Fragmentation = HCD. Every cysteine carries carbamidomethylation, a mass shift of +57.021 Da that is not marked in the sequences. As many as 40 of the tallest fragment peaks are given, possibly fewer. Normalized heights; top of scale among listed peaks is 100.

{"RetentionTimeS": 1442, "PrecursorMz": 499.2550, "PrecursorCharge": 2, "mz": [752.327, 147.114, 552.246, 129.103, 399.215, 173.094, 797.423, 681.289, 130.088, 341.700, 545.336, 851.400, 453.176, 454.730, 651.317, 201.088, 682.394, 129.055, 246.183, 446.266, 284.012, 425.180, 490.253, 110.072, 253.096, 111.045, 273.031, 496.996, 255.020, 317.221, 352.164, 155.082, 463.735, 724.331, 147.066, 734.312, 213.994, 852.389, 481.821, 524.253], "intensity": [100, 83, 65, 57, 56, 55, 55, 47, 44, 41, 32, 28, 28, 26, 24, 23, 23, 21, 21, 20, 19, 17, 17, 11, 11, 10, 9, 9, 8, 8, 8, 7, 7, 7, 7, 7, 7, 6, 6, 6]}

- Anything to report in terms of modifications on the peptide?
  No.

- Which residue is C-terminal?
  K (lysine).

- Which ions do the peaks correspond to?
  y1 +K at 147.114 | y2 +V at 246.183 | y3 +A at 317.221 | y4 +E at 446.266 | y5 +V at 545.336 | y6 +H at 682.394 | y6(2+) at 341.700 | y7 +D at 797.423 | y7(2+) at 399.215 | y8(2+) +E at 463.735 | b2 +AE at 201.088 | b4 +DH at 453.176 | b5 +V at 552.246 | b6 +E at 681.289 | b7 +A at 752.327 | b8 +V at 851.400 | y1-H2O at 129.103 | y1-NH3 at 130.088 | y8-H2O(2+) at 454.730 | b7-H2O at 734.312 | a2 at 173.094 | a4 at 425.180 | a5 at 524.253 | a7 at 724.331 | p-H2O(2+) at 490.253 | DH internal at 253.096 | DHV internal at 352.164 | imm(H) at 110.072

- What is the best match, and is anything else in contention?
  AEDHVEAVK (0.99)

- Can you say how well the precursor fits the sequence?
  Theory gives m/z 499.2511; the error is then +7.8 ppm.

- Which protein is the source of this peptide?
  Alanyl-tRNA editing protein Aarsd1 (AARSD1, Q9BTE6), residues 268 to 276.

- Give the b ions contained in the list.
  b2, b4, b5, b6, b7 and b8.